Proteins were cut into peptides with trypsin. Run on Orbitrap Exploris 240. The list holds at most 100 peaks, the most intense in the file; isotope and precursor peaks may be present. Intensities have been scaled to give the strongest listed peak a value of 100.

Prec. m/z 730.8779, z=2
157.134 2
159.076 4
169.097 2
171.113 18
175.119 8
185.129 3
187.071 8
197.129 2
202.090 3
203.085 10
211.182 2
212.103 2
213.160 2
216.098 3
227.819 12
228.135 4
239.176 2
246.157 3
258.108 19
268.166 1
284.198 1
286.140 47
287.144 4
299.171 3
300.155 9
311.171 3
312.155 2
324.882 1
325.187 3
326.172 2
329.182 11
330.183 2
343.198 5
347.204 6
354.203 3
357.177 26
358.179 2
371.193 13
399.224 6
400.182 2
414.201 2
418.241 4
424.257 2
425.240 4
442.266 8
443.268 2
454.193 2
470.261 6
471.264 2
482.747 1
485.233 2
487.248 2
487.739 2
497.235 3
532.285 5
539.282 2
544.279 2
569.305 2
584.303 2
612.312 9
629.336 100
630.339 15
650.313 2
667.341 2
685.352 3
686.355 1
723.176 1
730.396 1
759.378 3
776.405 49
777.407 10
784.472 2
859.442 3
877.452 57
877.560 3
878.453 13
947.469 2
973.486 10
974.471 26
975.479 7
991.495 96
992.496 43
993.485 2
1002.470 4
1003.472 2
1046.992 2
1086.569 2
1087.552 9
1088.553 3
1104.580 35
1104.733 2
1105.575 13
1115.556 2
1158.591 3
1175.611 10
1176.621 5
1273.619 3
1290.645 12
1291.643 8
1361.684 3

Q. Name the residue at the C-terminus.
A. Arginine, R.

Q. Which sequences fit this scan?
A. VADALNTFPNATAR (near certain)

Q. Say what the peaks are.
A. 175.119 (y1); 246.157 (y2); 347.204 (y3); 418.241 (y4); 532.285 (y5); 629.336 (y6); 776.405 (y7); 877.452 (y8); 991.495 (y9); 1104.580 (y10); 1175.611 (y11); 1290.645 (y12); 1361.684 (y13); 171.113 (b2); 286.140 (b3); 357.177 (b4); 470.261 (b5); 584.303 (b6); 685.352 (b7); 612.312 (y6-NH3); 759.378 (y7-NH3); 859.442 (y8-H2O); 973.486 (y9-H2O); 974.471 (y9-NH3); 487.248 (y9-H2O 2+); 487.739 (y9-NH3 2+); 1086.569 (y10-H2O); 1087.552 (y10-NH3); 544.279 (y10-NH3 2+); 1158.591 (y11-NH3); 1273.619 (y12-NH3); 667.341 (b7-H2O); 329.182 (a4); 442.266 (a5); 157.134 (AL-CO internal); 159.076 (AD-CO internal); 185.129 (AL internal); 187.071 (AD internal); 212.103 (PN internal); 216.098 (NT internal); 228.135 (LN internal); 258.108 (ADA internal); 299.171 (ALN internal); 300.155 (DAL internal); 371.193 (ADAL internal); 414.201 (DALN internal); 287.144 (b3 isotope); 330.183 (a4 isotope); 358.179 (b4 isotope); 443.268 (a5 isotope); 471.264 (b5 isotope); 630.339 (y6 isotope); 686.355 (b7 isotope); 777.407 (y7 isotope); 878.453 (y8 isotope); 975.479 (y9-NH3 isotope); 992.496 (y9 isotope); 1088.553 (y10-NH3 isotope); 1105.575 (y10 isotope); 1176.621 (y11 isotope); 1291.643 (y12 isotope)

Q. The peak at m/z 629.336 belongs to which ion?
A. The annotation at m/z 629.336 is y6, which stands for the last 6 residues (PNATAR), charge 1+.

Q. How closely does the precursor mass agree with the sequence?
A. The error is -0.5 ppm, given a calculated m/z of 730.8782.

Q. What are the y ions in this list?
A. y1, y2, y3, y4, y5, y6, y7, y8, y9, y10, y11, y12 and y13.